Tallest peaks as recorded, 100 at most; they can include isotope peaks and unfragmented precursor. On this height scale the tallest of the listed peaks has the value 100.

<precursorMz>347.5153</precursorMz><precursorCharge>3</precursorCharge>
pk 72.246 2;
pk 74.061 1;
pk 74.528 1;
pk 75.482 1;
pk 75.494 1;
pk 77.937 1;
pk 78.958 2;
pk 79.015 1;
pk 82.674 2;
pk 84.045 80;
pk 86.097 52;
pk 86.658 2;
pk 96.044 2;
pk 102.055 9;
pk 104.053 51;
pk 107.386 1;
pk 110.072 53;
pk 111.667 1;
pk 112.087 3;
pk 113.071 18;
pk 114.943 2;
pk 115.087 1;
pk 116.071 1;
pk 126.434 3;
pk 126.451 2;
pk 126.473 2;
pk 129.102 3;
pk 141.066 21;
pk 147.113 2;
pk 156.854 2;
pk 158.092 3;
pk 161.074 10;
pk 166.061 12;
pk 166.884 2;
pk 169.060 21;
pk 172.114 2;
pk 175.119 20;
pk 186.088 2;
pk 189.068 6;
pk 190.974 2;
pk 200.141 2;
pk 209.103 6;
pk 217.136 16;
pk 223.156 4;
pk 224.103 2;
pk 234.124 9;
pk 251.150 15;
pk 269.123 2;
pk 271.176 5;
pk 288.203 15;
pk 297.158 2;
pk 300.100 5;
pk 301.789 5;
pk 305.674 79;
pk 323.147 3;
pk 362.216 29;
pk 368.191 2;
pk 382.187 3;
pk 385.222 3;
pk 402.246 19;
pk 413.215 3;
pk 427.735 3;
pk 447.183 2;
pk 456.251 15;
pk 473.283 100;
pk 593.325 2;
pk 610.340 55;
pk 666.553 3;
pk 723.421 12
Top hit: EGMIHANIR, high, 99%
Modifications: none; Molecular formula: C43H73N15O13S; Monoisotopic mass: 1039.5233 Da; Precursor error: +0.7 ppm; Matched intensity: 82%; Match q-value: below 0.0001; Species: Sordaria macrospora; Order not shown by the fragments: none
Peaks accounted for: y4 = 473.283; Imm-E-H2O = 84.045; y5++ = 305.674; y5 = 610.340; Imm-H = 110.072; Imm-L/I = 86.097; Imm-M = 104.053; y6++ = 362.216; b2-H2O = 169.060; y1 = 175.119; y3 = 402.246; y2 = 288.203; internal-IH = 251.150; y8++ = 456.251; y6 = 723.421; internal-GM-CO = 161.074; a1 = 102.055; internal-HA = 209.103; internal-GM = 189.068; b3-H2O = 300.100; y2-NH3 = 271.176; internal-IH-CO = 223.156; y3-NH3 = 385.222; y7++ = 427.735; Imm-R-NH3 = 112.087; internal-HAN = 323.147; y1-NH3 = 158.092; internal-AN = 186.088; y5-NH3++ = 297.158

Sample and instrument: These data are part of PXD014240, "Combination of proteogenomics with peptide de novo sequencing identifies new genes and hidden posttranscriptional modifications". The biological material was derived from Sordaria macrospora. The sample: strain: R19027 (wild type); genotype: wild type; genome: PRJNA391581; material: mycelium; time: 7 days; medium: BMM liquid medium; method: trypsin digestion, pH 8. Protein cleavage by trypsin.